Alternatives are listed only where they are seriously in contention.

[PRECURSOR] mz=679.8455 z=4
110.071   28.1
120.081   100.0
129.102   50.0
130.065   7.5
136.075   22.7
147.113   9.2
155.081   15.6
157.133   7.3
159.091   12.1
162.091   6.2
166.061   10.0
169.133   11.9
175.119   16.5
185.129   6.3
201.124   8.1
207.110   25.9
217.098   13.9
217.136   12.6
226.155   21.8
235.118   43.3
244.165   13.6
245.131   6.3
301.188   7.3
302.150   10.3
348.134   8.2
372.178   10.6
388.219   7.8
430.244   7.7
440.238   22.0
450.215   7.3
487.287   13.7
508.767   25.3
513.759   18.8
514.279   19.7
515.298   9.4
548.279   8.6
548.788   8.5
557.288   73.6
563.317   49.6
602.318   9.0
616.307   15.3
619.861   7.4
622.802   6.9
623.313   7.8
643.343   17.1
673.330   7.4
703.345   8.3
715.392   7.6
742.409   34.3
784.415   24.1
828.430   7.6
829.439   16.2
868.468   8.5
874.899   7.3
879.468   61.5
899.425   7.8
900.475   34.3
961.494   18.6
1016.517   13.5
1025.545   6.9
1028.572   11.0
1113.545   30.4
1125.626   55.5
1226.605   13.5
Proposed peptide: FSMPGFKGEGPEVDIPKANIDVSGPK (very strong, 99%)
PTMs: none
Precursor mass error: -1.8 ppm
Bonds covered: 16 of 25
Source protein: AHNAK nucleoprotein (Ahnak, E9Q616)
Location: 1513-1538
Organism: Mus musculus
Order not fixed by the main ion series: F1-M3, P4-F6, G8-E9, G10-D14
Fragment assignments: 120.081 = immonium F, 129.102 = y1-H2O, 147.113 = y1, 207.110 = a2, 217.098 = b2-H2O, 226.155 = y2-H2O, 244.165 = y2, 301.188 = y3, 302.150 = internal-PGF, 348.134 = b3-H2O, 388.219 = y4, 430.244 = internal-PGFK, 487.287 = y5, 563.317 = y11 2+, 602.318 = y6, 616.307 = internal-PGFKGE, 619.861 = y12 2+, 715.392 = y7, 784.415 = y23 3+, 829.439 = y8, 868.468 = y17 2+, 900.475 = y9, 961.494 = y19 2+, 1025.545 = y20 2+, 1028.572 = y10, 1125.626 = y11

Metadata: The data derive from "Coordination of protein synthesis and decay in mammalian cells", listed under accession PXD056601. The biological source of the sample is Mus musculus. Protease: trypsin. Instrument: Orbitrap Exploris 480, HCD.